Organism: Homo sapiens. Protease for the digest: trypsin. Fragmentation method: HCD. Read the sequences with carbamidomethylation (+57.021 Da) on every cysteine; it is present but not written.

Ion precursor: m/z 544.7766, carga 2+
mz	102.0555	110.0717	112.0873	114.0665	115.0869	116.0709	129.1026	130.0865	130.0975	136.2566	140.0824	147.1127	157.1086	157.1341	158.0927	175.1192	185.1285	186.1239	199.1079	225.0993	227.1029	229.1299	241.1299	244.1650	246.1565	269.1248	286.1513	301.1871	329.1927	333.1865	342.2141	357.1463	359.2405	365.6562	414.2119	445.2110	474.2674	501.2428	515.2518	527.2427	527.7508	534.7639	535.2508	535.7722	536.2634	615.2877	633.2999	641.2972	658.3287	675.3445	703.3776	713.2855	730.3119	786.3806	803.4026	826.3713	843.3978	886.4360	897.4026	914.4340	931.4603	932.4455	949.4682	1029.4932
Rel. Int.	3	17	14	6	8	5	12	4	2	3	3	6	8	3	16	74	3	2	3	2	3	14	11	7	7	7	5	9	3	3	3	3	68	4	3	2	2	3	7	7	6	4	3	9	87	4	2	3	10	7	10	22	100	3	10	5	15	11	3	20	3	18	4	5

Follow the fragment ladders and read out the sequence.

A precursor at m/z 544.7766 with charge 2+ means a neutral mass of 1087.539 Da.

y ladder (C-terminus first), start = water + proton (19.018):
y1 175.1192: +156.1014 = R
y2 246.1565: +71.0373 = A
y3 359.2405: +113.0840 = L/I
y4 474.2674: +115.0269 = D
y6 675.3445: +201.0771 = possibly N + S (order not shown)
y7 803.4026: +128.0581 = Q
y8 932.4455: +129.0429 = E
Remainder from the last y ion to MH+: 156.10 = R

b ions read from the N-terminal end; the starting point is a proton (1.007):
b2 286.1513: +285.1440 = possibly E + R, or V + W (order not shown)
b3 414.2119: +128.0606 = Q
b4 501.2428: +87.0309 = S
b5 615.2877: +114.0449 = N
b6 730.3119: +115.0242 = D
b7 843.3978: +113.0859 = L/I
b8 914.4340: +71.0362 = A
Delta mass, final b ion to full peptide (MH+ minus water): 156.10 = R

The spectrum is assigned to REQSNDIAR, calculated mass 1087.537 Da. Telling L from I takes more than these masses.

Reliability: confident, 99%
Ions assigned: 730.3119 -> b6 | 536.2634 -> prec-NH3 2+ | 175.1192 -> y1 | 359.2405 -> y3 | 713.2855 -> b6-NH3 | 914.4340 -> b8 | 932.4455 -> y8 | 158.0927 -> y1-NH3 | 843.3978 -> b7 | 229.1299 -> y2-NH3 | 112.0873 -> Imm-R-NH3 | 886.4360 -> a8 | 803.4026 -> y7 | 535.7722 -> prec-H2O 2+ | 157.1086 -> y1-H2O | 269.1248 -> b2-NH3 | 675.3445 -> y6 | 246.1565 -> y2 | 286.1513 -> b2 | 826.3713 -> b7-NH3 | 365.6562 -> b6 2+ | 615.2877 -> b5 | 357.1463 -> b6-NH3 2+ | 786.3806 -> y7-NH3 | 414.2119 -> b3 | 897.4026 -> b8-NH3 | 342.2141 -> y3-NH3 | 185.1285 -> int(IA) | 501.2428 -> b4 | 102.0555 -> Imm-E | 157.1341 -> int(IA-CO) | 474.2674 -> y4